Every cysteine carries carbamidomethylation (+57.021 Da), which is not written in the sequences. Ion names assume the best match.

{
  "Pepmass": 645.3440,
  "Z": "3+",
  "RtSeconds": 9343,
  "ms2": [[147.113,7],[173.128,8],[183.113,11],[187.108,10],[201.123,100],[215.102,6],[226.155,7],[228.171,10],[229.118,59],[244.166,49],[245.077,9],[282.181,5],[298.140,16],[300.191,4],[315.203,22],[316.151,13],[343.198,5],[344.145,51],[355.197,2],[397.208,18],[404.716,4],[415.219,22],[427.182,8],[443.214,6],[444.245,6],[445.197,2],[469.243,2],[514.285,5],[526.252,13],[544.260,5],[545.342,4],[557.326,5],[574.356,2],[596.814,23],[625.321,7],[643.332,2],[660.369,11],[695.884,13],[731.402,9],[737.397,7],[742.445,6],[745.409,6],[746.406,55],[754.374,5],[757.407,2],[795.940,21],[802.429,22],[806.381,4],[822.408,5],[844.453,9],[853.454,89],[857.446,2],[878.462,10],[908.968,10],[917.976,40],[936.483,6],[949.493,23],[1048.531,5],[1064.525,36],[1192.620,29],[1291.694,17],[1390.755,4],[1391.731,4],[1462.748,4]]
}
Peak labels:
- 147.11: y1
- 244.17: y2
- 315.20: y3
- 444.25: y4
- 557.33: y5
- 745.41: y7
- 802.43: y8
- 949.49: y9
- 1064.53: y10
- 1192.62: y11
- 596.81: y11++
- 1291.69: y12
- 1390.76: y13
- 695.88: y13++
- 746.41: y14++
- 795.94: y15++
- 853.45: y16++
- 917.98: y17++
- 229.12: b2
- 344.15: b3
- 443.21: b4
- 544.26: b5
- 643.33: b6
- 226.16: y2-H2O
- 737.40: y14-H2O++
- 844.45: y16-H2O++
- 908.97: y17-H2O++
- 526.25: b5-H2O
- 625.32: b6-H2O
- 201.12: a2
- 316.15: a3
- 415.22: a4
- 187.11: DV-CO internal
- 215.10: DV internal
- 228.17: VK internal
- 245.08: ED internal
- 282.18: VTV-H2O internal
- 298.14: EAP internal
- 300.19: VTV internal
- 343.20: VKD internal
Peptide matches:
#1 VEDVTVVKDFGTSLEAPK (99%)
Modifications: none
Molecular formula: C86H140N20O30
Monoisotopic mass: 1933.0044 Da
Mass error: +3.0 ppm
Explained intensity: 86%
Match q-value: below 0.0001
Neutral mass: 1933.010 Da

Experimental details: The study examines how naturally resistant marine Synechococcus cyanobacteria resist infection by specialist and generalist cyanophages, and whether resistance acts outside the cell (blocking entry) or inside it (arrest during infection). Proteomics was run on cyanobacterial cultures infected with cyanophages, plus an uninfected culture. Sample conditions: organism: Synechococcus; treatment: cyanophage infection. The peptides result from digestion with trypsin. The instrument was Q Exactive, and the fragmentation method was HCD.